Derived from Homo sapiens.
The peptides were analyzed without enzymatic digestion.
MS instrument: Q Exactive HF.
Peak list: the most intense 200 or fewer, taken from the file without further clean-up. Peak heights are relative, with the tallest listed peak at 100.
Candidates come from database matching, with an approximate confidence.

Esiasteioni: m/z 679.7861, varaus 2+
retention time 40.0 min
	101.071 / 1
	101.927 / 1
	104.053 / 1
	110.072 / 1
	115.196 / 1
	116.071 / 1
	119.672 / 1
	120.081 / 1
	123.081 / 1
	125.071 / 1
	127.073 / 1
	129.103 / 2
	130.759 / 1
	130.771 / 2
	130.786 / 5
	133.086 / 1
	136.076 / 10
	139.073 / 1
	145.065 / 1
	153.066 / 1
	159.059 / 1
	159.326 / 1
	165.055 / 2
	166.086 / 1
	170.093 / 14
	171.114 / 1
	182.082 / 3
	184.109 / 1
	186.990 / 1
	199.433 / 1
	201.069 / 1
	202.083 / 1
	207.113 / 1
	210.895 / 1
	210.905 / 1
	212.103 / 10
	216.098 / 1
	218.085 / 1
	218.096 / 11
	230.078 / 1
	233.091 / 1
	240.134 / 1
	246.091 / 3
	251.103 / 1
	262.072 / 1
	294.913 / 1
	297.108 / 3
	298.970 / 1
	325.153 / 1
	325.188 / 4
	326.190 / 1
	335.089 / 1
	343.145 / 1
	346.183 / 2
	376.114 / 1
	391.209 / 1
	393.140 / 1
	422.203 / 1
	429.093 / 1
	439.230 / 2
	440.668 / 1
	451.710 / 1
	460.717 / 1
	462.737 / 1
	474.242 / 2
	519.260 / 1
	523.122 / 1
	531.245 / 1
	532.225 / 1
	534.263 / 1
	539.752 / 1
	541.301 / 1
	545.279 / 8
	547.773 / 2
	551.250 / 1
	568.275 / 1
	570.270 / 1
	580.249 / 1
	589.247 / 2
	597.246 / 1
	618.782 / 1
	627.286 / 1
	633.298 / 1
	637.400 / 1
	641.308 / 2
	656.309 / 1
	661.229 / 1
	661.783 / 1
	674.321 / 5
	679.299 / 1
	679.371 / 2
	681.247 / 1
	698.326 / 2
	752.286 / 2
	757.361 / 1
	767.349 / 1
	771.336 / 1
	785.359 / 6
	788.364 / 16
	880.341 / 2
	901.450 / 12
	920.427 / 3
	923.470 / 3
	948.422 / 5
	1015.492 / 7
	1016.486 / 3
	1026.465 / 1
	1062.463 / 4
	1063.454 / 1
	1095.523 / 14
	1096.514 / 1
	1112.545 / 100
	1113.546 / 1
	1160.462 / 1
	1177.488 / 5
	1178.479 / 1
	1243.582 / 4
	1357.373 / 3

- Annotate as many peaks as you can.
  - imm. Y, 136.076
- y1, 182.082
- a2, 207.113
- y2, 297.108
- b3, 391.209
- y3-H2O, 393.140
- b10-H2O++, 580.249
- b10++, 589.247
- b5, 641.308
- b6, 698.326
- a7, 757.361
- b7-H2O, 767.349
- b7, 785.359
- a8, 920.427
- b8, 948.422
- b9, 1062.463
- b10-NH3, 1160.462
- b10, 1177.488

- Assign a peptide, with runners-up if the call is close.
  YARYSGSYNDY 99%